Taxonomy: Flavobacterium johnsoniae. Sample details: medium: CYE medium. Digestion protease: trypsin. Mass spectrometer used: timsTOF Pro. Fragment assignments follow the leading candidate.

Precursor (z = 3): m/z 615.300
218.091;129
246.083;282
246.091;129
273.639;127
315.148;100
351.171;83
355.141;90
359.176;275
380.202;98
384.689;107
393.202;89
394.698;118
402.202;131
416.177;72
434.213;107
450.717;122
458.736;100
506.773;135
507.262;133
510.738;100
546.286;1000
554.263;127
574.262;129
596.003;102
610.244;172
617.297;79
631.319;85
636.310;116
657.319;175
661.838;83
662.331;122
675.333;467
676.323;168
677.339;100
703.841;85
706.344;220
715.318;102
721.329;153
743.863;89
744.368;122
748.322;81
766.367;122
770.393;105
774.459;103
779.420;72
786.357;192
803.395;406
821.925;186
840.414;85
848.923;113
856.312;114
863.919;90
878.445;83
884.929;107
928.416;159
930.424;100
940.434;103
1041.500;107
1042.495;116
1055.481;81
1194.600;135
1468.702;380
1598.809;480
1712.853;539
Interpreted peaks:
mz,ion
546.286,y4
1712.853,y13
1598.809,y12
675.333,y5
803.395,y6
1468.702,y11-NH3
359.176,b3
706.344,b11^2
786.357,y6-NH3
657.319,y5-H2O
928.416,b7
402.202,y6^2
246.091,b2
1042.495,b8 M+1
1041.500,b8
458.736,y7^2
661.838,y10^2
748.322,b6-NH3
416.177,y3-NH3
Top candidate: MNIYKDYIQEIEER
ID confidence: near certain, 99%
Chemical formula: C81H126N20O27S
Calculated mass: 1842.8822 Da
Cleavages seen: 9 of 13
Residues whose order the peaks leave open: K5-Y7, E12-R14